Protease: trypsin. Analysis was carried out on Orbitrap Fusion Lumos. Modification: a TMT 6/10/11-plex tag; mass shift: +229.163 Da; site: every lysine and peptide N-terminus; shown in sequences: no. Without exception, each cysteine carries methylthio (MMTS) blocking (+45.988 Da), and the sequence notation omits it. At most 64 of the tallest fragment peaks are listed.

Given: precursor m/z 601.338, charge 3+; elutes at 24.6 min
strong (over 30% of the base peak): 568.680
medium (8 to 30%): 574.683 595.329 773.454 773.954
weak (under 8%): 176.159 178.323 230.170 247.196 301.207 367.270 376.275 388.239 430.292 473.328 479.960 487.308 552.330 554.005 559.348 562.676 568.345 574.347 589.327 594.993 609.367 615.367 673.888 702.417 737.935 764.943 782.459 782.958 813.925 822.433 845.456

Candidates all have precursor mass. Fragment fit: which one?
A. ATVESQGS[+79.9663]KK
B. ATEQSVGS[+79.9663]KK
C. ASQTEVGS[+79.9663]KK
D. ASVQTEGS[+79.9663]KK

Candidate D, ASVQTEGS[+79.9663]KK. Match counts for b and y ions: 4 for A, 4 for B, 5 for C and 7 for D.

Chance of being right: 0.99
Fragment assignments:
  230.170 whole tag
  301.207 b1
  367.270 y2++
  376.275 y1
  388.239 b2
  430.292 y4-H3PO4++
  487.308 b3
  568.680 parent-H3PO4+++
  609.367 y7-H3PO4++
  615.367 b4
  702.417 y9-H3PO4++
  845.456 b6